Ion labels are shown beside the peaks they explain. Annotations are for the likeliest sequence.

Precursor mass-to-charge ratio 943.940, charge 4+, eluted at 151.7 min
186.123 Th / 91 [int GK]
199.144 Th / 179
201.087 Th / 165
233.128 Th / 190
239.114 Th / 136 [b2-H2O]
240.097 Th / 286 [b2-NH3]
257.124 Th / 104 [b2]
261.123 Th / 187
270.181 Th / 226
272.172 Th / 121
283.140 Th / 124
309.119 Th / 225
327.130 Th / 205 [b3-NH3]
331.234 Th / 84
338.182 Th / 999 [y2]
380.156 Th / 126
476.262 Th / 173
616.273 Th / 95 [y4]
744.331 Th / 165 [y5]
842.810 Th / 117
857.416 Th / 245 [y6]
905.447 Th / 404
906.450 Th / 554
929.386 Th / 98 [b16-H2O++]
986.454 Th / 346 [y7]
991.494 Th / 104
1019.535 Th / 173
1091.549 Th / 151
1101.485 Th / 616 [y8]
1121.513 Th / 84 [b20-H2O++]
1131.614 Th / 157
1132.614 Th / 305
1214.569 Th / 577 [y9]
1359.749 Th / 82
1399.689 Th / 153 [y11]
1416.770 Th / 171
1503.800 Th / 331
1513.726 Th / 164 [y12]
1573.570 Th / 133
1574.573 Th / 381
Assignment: QQSAGSYSEMTQYREEIASLNGKIDELQYDYR (90%)
PTMs: none; Elemental formula: C161H246N44O59S; Share of listed intensity explained: 47%; Backbone bonds with an ion: 10 of 31; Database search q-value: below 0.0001; Source protein: Outer membrane lipoprotein BamD-like domain-containing protein (CT0640, Q8KEP6); Location: 35-66; Organism: Chlorobaculum tepidum; Precursor neutral mass: 3771.731 Da

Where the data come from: The biological source of the sample is Chlorobaculum tepidum TLS. Experimental condition: material: whole cell lysate; time: 40 hours post incubation. The digest was prepared with trypsin. Fragmentation used: HCD.